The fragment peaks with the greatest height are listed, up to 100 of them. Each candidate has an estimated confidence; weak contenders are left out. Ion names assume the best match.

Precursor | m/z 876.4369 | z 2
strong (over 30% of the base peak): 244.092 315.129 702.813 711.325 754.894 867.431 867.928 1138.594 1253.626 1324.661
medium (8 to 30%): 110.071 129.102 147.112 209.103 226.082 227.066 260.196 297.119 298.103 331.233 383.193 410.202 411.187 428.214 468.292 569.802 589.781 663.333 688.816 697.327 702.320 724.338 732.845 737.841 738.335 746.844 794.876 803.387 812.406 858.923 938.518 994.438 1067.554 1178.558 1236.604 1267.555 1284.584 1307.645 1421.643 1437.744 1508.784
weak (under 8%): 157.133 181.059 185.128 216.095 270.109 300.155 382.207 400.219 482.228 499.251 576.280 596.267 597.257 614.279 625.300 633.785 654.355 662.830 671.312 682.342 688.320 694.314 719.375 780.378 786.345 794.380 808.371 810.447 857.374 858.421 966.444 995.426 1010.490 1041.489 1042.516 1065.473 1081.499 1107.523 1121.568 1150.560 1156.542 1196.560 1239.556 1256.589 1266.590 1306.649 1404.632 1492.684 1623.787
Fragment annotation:
- 110.071: Imm-H
- 129.102: y1-H2O+
- 147.112: y1+
- 157.133: AI-CO internal
- 185.128: AI internal
- 209.103: HA internal
- 216.095: a2+
- 226.082: b2-H2O+
- 227.066: b2-NH3+
- 244.092: b2+
- 260.196: y2+
- 297.119: b3-H2O+
- 298.103: b3-NH3+
- 300.155: DAI internal
- 315.129: b3+
- 331.233: y3+
- 400.219: a4+
- 410.202: b4-H2O+
- 411.187: b4-NH3+
- 428.214: b4+
- 468.292: y4+
- 482.228: b5-NH3+
- 499.251: b5+
- 569.802: y10++
- 596.267: b6-H2O+
- 597.257: b6-NH3+
- 614.279: b6+
- 633.785: b12-H2O++
- 654.355: y6+
- 662.830: y12++
- 702.320: b13-H2O++
- 702.813: b13-NH3++
- 711.325: b13++
- 719.375: y13++
- 737.841: b14-H2O++
- 738.335: b14-NH3++
- 746.844: b14++
- 754.894: y14++
- 794.380: b15-H2O++
- 794.876: b15-NH3++
- 803.387: b15++
- 810.447: y7+
- 812.406: y15++
- 867.431: precursor-H2O++
- 867.928: precursor-NH3++
- 938.518: y8+
- 1067.554: y9+
- 1081.499: b10-NH3+
- 1121.568: y10-NH3+
- 1138.594: y10+
- 1236.604: y11-NH3+
- 1253.626: y11+
- 1256.589: a12+
- 1267.555: b12-NH3+
- 1284.584: b12+
- 1306.649: y12-H2O+
- 1307.645: y12-NH3+
- 1324.661: y12+
- 1404.632: b13-NH3+
- 1421.643: b13+
- 1437.744: y13+
- 1492.684: b14+
- 1508.784: y14+
- 1623.787: y15+
Candidates, best first: {"QDAIADAEQRGEHALK": "almost certain"}
Mods: none | Precursor error: -0.3 ppm | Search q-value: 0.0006 | From protein: Keratin, type II cytoskeletal 2 epidermal (KRT2, P35908) | Neutral mass: 1750.859 Da | Cleavage: one end was not made by the enzyme

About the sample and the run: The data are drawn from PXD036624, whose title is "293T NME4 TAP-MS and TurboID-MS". The sample was sourced from Homo sapiens. Recorded for this sample: strain: HEK293T; material: cells; treatment: bait: NME4. Proteins were subjected to digestion with trypsin. Precursors were fragmented using HCD; instrument: Q Exactive HF.